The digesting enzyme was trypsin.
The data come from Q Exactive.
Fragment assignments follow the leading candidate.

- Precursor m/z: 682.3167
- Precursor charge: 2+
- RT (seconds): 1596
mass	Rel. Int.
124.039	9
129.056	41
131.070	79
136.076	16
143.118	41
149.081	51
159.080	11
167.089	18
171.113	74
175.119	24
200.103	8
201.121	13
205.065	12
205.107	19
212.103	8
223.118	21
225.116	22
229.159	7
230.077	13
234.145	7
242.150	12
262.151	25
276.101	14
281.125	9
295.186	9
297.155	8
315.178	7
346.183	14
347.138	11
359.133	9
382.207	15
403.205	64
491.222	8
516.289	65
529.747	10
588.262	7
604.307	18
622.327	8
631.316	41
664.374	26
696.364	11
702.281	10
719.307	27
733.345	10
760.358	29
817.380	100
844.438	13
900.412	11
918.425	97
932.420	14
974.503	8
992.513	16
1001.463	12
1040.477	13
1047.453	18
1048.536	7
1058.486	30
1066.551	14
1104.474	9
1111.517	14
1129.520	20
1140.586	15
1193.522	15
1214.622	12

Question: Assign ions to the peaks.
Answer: y1 175.119 | y3 346.183 | y4 403.205 | y5 516.289 | y6 631.316 | y7 760.358 | y8 817.380 | y9 918.425 | y12 1193.522 | b2 171.113 | b3 242.150 | y9-H2O 900.412 | y10-CH4SO 1001.463 | y10-H2O 1047.453 | y11-CH4SO 1058.486 | y11-H2O 1104.474 | y12-CH4SO 1129.520 | y12-H2O++ 588.262 | b5-CH4SO 382.207 | a2 143.118 | int AAG 200.103 | int GM(ox) 205.065 | int AGM(ox) 276.101 | int AAGM(ox) 347.138

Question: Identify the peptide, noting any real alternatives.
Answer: {"VAAGM(ox)TGEDIGGNR": "almost certain"}

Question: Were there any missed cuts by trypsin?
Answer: No.

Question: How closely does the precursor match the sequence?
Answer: By calculation the m/z is 682.3172, which means an error of -0.7 ppm.